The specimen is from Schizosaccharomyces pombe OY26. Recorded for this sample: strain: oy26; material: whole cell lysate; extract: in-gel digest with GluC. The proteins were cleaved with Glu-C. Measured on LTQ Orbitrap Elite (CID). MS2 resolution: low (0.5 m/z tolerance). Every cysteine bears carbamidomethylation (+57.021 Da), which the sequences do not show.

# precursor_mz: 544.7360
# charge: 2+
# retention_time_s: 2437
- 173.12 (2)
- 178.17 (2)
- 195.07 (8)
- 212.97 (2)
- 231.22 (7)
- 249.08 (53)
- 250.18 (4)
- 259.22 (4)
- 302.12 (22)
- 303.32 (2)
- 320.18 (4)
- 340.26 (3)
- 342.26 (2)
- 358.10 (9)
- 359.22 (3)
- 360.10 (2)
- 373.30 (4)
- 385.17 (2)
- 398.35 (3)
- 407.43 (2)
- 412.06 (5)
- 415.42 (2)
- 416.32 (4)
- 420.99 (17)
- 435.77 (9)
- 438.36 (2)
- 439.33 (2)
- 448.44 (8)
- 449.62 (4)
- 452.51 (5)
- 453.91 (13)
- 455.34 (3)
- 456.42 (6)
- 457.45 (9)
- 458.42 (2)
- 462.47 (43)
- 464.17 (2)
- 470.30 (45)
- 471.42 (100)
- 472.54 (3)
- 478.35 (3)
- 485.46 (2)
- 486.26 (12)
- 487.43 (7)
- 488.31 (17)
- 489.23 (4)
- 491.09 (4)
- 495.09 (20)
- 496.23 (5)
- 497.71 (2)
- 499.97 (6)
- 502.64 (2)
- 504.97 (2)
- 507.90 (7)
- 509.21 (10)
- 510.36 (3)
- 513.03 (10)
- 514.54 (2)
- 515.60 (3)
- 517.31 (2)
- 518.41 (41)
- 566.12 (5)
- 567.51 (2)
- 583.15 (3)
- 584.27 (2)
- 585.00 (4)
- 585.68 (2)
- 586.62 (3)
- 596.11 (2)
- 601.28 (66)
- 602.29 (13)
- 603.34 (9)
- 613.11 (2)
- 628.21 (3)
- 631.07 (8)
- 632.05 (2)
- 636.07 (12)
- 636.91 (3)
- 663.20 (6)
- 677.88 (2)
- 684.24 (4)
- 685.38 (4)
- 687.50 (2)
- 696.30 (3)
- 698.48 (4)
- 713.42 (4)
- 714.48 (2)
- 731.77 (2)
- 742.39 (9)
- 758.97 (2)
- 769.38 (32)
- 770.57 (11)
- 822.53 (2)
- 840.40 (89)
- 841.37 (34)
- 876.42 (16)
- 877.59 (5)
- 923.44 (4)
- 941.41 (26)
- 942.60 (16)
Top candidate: GHYQDPAATE
Chance of being right: 99%
Not ruled out: -
Precursor mass error: +0.4 ppm
Matched intensity: 57%
Protein's organism: Schizosaccharomyces pombe
Measured neutral mass: 1087.457 Da
What each peak is: b9 2+ at 471.42, b8 at 840.40, b5 at 601.28, y2 at 249.08, b8 isotope at 841.37, b7 at 769.38, b9 at 941.41, y3-H2O at 302.12, b8 2+ at 420.99, y5 at 488.31, y8-H2O at 876.42, b9 isotope at 942.60, b5 isotope at 602.29, b4 at 486.26, b7 isotope at 770.57, b3 at 358.10, y6 at 603.34, b2 at 195.07, y8-H2O isotope at 877.59, y3 at 320.18, b9-H2O at 923.44, y7-H2O at 713.42, y5 isotope at 489.23, b3 isotope at 359.22, b3-H2O at 340.26, y7-H2O isotope at 714.48